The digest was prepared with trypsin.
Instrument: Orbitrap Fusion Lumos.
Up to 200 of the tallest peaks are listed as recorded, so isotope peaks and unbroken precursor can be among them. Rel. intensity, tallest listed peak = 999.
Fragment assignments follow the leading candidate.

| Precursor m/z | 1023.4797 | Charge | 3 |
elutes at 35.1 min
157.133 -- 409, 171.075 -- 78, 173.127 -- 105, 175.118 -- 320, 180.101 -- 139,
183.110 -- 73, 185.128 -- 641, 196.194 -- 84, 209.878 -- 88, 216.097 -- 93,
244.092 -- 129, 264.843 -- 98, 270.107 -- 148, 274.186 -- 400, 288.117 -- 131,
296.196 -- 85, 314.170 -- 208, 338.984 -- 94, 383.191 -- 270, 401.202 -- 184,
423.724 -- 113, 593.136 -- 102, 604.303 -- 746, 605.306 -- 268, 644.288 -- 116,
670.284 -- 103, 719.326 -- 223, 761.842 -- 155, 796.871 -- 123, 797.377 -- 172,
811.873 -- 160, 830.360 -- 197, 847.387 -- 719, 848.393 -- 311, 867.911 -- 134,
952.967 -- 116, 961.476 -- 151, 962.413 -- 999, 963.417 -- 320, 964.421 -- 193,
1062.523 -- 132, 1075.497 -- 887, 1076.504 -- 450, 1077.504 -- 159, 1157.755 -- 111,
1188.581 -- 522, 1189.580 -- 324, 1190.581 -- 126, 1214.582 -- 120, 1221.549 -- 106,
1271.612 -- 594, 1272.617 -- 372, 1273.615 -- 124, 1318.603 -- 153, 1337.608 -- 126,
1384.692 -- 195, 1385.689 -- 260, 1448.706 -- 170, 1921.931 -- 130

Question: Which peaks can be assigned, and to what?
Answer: 175.118 y1, 274.186 y2, 604.303 y5, 719.326 y6, 847.387 y7, 962.413 y8, 1075.497 y9, 1188.581 y10, 1448.706 y12, 185.128 b2, 314.170 b3, 401.202 b4, 830.360 y7-NH3, 1271.612 y11-CH4SO, 383.191 b4-H2O, 1214.582 b12-CH4SO, 157.133 a2, 216.097 int(NT), 244.092 int(EN), 270.107 int(AES-H2O), 288.117 int(AES), 605.306 y5 iso1, 848.393 y7 iso1, 963.417 y8 iso1, 964.421 y8 iso2, 1076.504 y9 iso1, 1077.504 y9 iso2, 1189.580 y10 iso1, 1190.581 y10 iso2, 1272.617 y11-CH4SO iso1, 1273.615 y11-CH4SO iso2

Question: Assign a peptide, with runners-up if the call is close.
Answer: LAESINTAM(+15.99)HHGENVLM(+15.99)ILDQDSNEVR (prob. 99%)

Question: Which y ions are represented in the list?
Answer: y1, y2, y5, y6, y7, y8, y9, y10 and y12.

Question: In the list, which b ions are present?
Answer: b2, b3 and b4.

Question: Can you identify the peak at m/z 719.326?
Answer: The annotation at m/z 719.326 is y6, which stands for the last 6 residues (DSNEVR), charge 1+.

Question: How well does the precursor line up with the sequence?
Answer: Since the calculated m/z is 1023.4852, the error works out to -5.4 ppm.